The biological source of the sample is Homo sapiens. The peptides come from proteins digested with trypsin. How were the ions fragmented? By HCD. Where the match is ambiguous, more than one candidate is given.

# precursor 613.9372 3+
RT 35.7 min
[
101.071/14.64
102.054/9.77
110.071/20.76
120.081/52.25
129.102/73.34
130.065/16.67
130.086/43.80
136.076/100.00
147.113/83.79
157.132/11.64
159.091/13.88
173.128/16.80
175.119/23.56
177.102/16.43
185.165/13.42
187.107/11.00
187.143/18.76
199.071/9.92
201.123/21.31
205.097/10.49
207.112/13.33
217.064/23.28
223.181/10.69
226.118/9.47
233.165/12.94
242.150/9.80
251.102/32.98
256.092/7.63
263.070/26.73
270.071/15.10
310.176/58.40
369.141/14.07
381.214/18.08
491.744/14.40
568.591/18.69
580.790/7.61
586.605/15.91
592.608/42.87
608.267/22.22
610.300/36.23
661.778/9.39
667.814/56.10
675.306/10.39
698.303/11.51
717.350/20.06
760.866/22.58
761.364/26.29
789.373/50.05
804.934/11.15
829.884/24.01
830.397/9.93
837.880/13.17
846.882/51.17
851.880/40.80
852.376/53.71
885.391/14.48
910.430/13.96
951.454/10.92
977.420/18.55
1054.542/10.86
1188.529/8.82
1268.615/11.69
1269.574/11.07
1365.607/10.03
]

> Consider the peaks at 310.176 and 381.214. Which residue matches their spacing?
The separation is 71.038, consistent with alanine (A) at residue mass 71.037.

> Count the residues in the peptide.
Number of residues: 15.

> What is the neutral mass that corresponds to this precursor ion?
1838.790 Da, which is the difference m/z − 1.00728 multiplied by 3.

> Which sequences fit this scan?
M[+15.9949]DGSVDFYRDWAAYK
Probability: 99%
Next best: n/a

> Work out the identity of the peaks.
120.081 imm F | 129.102 y1-18 | 130.086 y1-17 | 136.076 imm Y | 147.113 y1 | 159.091 imm W | 187.107 SV internal | 199.071 b2-64 | 256.092 b3-64 | 263.070 b2 | 310.176 y2 | 381.214 y3 | 592.608 parent-64^3 | 608.267 parent-17^3 | 610.300 y9^2 | 667.814 y10^2 | 717.350 y11^2 | 760.866 y12^2 | 761.364 y12^2 isotope | 789.373 y13^2 | 837.880 y14-18^2 | 846.882 y14^2

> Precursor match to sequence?
Calculated m/z: 613.9384; error: -2.0 ppm.

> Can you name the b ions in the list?
b2.

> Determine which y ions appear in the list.
y1, y2, y3, y9, y10, y11, y12, y13 and y14.

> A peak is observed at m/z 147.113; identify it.
For m/z 147.113, the assignment is y1: the last residue (K), charge 1+.